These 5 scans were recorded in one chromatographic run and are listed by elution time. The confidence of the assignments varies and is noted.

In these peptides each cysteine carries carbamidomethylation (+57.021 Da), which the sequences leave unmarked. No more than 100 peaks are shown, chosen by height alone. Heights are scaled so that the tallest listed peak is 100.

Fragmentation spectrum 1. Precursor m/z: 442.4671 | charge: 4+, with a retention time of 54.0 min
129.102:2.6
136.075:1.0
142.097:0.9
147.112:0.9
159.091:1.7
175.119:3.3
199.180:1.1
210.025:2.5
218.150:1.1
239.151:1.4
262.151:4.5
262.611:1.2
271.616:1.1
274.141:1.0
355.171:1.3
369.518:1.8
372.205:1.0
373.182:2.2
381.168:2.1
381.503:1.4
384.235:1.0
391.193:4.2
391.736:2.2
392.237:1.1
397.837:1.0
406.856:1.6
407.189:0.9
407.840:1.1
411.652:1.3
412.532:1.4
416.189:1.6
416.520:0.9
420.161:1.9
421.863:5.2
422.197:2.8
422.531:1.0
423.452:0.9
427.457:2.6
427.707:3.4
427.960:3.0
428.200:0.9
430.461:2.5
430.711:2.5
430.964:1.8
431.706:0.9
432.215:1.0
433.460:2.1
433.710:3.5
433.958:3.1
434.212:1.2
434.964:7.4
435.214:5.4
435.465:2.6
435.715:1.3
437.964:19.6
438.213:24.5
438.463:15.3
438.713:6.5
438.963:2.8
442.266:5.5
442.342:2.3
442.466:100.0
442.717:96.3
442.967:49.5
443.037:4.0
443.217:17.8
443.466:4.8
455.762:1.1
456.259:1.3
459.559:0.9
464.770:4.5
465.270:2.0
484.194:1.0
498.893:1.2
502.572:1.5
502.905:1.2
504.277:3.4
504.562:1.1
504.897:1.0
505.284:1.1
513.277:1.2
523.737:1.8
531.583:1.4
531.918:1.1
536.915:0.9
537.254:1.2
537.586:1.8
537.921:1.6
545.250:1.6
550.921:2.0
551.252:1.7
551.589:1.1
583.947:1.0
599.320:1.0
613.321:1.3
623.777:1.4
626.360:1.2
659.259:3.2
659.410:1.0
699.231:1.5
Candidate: VRQLERENAELESR plus a calcium ion in place of two protons (+37.947 Da), site not determined
P(correct): 0.90
Lower-ranked matches: nothing close
From protein: Keratin, type I cuticular Ha6 (KRT36, O76013)
Assignments:
y1 175.119
y2 262.151
y3 391.193
y4 504.277
y9³⁺ 381.168
y12³⁺ 504.562
b3 384.235
b5 626.360
b6²⁺ 391.736
b7²⁺ 456.259
b8²⁺ 513.277
b10³⁺ 421.863
b11³⁺ 459.559
b12³⁺ 502.572
b13³⁺ 531.583
y3-H2O 373.182
y7-NH3²⁺ 420.161
y8-H2O²⁺ 484.194
b2-NH3 239.151
b10-NH3²⁺ 623.777
precursor-H2O⁴⁺ 437.964
precursor-NH3⁴⁺ 438.213
precursor⁴⁺ 442.466
y9³⁺ M+1 381.503
b6²⁺ M+1 392.237
b10³⁺ M+1 422.197
b10³⁺ M+2 422.531
precursor-NH3⁴⁺ M+1 438.463
precursor-NH3⁴⁺ M+2 438.713
precursor-NH3⁴⁺ M+3 438.963
precursor⁴⁺ M+1 442.717
precursor⁴⁺ M+2 442.967
precursor⁴⁺ M+3 443.217
b12³⁺ M+1 502.905
y12³⁺ M+1 504.897
y4 M+1 505.284
b13³⁺ M+1 531.918

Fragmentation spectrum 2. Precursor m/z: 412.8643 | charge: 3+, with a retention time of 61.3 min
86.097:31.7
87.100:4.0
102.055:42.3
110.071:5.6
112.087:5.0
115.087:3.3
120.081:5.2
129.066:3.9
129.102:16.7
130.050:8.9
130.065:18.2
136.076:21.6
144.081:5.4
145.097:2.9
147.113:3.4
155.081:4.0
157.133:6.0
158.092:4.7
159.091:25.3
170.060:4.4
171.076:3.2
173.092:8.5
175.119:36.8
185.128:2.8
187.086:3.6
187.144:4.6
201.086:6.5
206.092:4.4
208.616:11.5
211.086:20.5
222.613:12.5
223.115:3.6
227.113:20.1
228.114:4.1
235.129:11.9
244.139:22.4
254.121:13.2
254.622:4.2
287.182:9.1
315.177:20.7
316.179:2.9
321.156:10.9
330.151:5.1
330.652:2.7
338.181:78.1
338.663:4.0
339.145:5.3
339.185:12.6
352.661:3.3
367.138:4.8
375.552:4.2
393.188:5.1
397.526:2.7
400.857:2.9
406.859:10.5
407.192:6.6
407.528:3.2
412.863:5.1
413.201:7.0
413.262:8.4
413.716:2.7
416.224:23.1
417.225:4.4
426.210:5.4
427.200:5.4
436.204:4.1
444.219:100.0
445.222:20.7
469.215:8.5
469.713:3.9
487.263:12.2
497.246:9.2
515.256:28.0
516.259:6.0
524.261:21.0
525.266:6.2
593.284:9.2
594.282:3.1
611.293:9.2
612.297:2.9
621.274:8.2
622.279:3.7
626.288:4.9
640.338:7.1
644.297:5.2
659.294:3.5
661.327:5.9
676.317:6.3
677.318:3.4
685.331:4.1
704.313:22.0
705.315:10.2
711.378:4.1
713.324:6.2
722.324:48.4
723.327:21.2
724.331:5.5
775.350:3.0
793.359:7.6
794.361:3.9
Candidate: SRAEAE(-18.01)SWYR
P(correct): 0.60
Lower-ranked matches: SRAEAES(-18.01)WYR, probability 0.30
Assignments, taking the likeliest candidate:
y1 175.119
y2 338.181
y3 524.261
y4 611.293
y5 722.324
y6 793.359
b2 244.139
b3 315.177
b3²⁺ 158.092
b4 444.219
b4²⁺ 222.613
b5 515.256
b6 626.288
b7 713.324
y2-NH3 321.156
y3-NH3²⁺ 254.121
y4-H2O 593.284
y5-H2O 704.313
y5-H2O²⁺ 352.661
y6-H2O 775.350
b2-NH3 227.113
b4-H2O 426.210
b5-H2O 497.246
a3 287.182
a4 416.224
a5 487.263
precursor-H2O³⁺ 406.859
precursor³⁺ 412.863
AE-CO internal 173.092
AE internal 201.086
E immonium 102.055
R-NH3 immonium 112.087
Y immonium 136.076
W immonium 159.091
b4²⁺ M+1 223.115
y3-NH3²⁺ M+1 254.622
b3 M+1 316.179
y2 M+1 339.185
precursor-H2O³⁺ M+1 407.192
precursor-H2O³⁺ M+2 407.528
precursor³⁺ M+1 413.201
a4 M+1 417.225
b4 M+1 445.222
b5 M+1 516.259
y3 M+1 525.266
y4-H2O M+1 594.282
y4 M+1 612.297
y5-H2O M+1 705.315
y5 M+1 723.327
y5 M+2 724.331
y6 M+1 794.361

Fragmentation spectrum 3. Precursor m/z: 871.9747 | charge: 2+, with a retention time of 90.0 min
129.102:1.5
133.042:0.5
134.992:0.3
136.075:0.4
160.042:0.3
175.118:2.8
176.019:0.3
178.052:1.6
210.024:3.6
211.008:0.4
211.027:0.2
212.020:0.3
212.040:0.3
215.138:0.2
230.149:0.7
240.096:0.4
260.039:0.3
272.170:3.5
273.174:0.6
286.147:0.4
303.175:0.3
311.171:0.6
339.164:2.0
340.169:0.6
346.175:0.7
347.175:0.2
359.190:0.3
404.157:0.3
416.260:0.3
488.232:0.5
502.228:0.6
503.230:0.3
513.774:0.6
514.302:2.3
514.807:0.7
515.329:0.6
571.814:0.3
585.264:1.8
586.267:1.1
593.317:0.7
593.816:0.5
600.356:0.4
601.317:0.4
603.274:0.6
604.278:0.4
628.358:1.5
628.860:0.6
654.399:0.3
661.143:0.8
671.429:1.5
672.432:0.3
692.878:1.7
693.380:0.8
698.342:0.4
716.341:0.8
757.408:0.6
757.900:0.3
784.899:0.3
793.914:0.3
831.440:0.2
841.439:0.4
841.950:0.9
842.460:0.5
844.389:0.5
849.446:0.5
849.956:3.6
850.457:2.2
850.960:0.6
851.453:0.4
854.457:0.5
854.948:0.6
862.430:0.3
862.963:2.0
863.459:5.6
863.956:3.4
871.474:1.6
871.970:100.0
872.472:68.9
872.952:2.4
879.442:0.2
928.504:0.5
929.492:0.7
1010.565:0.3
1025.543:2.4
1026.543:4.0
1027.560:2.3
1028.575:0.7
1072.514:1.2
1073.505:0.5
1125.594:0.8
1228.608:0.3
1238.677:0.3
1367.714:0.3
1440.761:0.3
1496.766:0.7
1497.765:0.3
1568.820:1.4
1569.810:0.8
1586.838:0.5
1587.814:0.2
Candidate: TKEEIN(+0.98)ELNRVIQR
P(correct): 0.80
Lower-ranked matches: TKEEINELN(+0.98)RVIQR, probability 0.15
Assignments, taking the likeliest candidate:
y1 175.118
y2 303.175
y3 416.260
y4 515.329
y5 671.429
y8²⁺ 514.302
y9²⁺ 571.814
y10²⁺ 628.358
y11²⁺ 692.878
b2 230.149
b3 359.190
b4 488.232
b5 601.317
b6 716.341
b9 1072.514
b10 1228.608
b12 1440.761
b13 1568.820
y2-NH3 286.147
y5-NH3 654.399
y8-NH3 1010.565
y9-NH3 1125.594
y10-NH3 1238.677
y11-NH3 1367.714
y12-NH3 1496.766
precursor-H2O²⁺ 862.963
precursor-NH3²⁺ 863.459
precursor²⁺ 871.970
y8²⁺ M+1 514.807
y10²⁺ M+1 628.860
y5 M+1 672.432
y11²⁺ M+1 693.380
precursor-NH3²⁺ M+1 863.956
precursor²⁺ M+1 872.472
y12-NH3 M+1 1497.765

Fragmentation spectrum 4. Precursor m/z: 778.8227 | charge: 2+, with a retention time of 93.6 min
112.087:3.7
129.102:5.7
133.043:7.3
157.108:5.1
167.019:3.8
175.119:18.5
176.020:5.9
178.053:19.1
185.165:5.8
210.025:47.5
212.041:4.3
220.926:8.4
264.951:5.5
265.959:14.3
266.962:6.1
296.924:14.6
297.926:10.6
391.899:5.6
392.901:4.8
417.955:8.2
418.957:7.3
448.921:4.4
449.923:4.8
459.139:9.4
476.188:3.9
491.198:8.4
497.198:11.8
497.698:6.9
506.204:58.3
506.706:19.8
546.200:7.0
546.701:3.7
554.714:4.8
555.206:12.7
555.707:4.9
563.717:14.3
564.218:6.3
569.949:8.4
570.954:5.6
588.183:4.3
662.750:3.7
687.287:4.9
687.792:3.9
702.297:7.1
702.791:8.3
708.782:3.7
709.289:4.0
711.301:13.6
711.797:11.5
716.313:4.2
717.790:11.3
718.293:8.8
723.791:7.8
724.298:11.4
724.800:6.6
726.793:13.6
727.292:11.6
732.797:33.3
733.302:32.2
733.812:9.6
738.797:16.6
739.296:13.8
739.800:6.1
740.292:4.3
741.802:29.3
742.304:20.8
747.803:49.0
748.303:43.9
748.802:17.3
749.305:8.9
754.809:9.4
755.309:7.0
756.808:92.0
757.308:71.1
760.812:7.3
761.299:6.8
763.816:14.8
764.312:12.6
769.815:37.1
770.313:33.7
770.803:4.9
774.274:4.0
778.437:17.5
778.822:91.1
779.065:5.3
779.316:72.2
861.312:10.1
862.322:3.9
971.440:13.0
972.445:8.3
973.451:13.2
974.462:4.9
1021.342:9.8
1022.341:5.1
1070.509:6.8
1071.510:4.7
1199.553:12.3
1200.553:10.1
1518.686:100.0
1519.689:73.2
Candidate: LTSEDSAVYFCAR, carrying a calcium ion in place of two protons (+37.947 Da) at an undetermined site
P(correct): 0.40
Lower-ranked matches: nothing close
Assignments:
y1 175.119
y5 716.313
y8 973.451
y1-H2O 157.108
y11-H2O²⁺ 662.750
precursor-H2O²⁺ 769.815
precursor²⁺ 778.822
R-NH3 immonium 112.087
C(cam) immonium 133.043
precursor-H2O²⁺ M+1 770.313
y8 M+1 974.462

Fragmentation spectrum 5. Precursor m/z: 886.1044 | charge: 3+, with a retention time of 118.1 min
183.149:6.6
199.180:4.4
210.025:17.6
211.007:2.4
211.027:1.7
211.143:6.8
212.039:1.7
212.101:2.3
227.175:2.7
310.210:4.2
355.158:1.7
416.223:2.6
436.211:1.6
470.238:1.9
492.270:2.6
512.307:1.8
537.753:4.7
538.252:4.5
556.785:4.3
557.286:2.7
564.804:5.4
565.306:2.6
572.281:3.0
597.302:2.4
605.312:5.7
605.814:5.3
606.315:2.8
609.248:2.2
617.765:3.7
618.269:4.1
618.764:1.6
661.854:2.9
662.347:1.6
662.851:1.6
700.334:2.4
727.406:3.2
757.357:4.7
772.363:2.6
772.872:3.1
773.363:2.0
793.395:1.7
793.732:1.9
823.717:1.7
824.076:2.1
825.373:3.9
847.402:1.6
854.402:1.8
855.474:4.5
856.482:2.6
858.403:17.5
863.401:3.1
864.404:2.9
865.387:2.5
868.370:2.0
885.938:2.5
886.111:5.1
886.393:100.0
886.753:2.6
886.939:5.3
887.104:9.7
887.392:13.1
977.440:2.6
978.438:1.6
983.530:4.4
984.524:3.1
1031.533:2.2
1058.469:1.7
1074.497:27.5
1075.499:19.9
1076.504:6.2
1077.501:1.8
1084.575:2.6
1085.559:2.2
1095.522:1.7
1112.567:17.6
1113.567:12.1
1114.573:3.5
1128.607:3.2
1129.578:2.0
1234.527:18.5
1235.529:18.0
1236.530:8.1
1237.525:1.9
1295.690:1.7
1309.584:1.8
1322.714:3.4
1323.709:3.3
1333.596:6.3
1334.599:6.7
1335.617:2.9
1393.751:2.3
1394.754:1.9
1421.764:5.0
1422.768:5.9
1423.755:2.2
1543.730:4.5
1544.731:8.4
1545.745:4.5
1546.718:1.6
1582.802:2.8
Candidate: ILERSQQQEPLVCPNYQSYFR selected as M+1
P(correct): 0.99
Lower-ranked matches: nothing close
Modifications: only the fixed ones | Calculated monoisotopic mass: 2654.2911 Da | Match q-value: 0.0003 | Order not fixed by the main ion series: E3-Q6, S18-R21
Assignments:
y4 572.281
y5 700.334
y6 863.401
y7 977.440
y8 1074.497
y8²⁺ 537.753
y9 1234.527
y9²⁺ 617.765
y10 1333.596
y12 1543.730
y12²⁺ 772.363
b2 227.175
b6 727.406
b7 855.474
b8 983.530
b8²⁺ 492.270
b9 1112.567
b9²⁺ 556.785
b10²⁺ 605.312
b11 1322.714
b11²⁺ 661.854
b12 1421.764
y9-NH3²⁺ 609.248
a2 199.180
a9 1084.575
PL-CO internal 183.149
PL internal 211.143
PN internal 212.101
PLV internal 310.210
QEP internal 355.158
PLVC internal 470.238
y8²⁺ M+1 538.252
b9²⁺ M+1 557.286
b10²⁺ M+1 605.814
b10²⁺ M+2 606.315
y9²⁺ M+1 618.269
b7 M+1 856.482
y6 M+1 864.404
y7 M+1 978.438
y8 M+1 1075.499
y8 M+2 1076.504
y8 M+3 1077.501
b9 M+1 1113.567
b9 M+2 1114.573
y9 M+1 1235.529
y9 M+2 1236.530
y9 M+3 1237.525
b11 M+1 1323.709
y10 M+1 1334.599
b12 M+1 1422.768
y12 M+1 1544.731
y12 M+2 1545.745

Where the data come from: Organisms in this study: Homo sapiens and Mus musculus. The sample was digested using trypsin. The spectra were recorded on Q Exactive.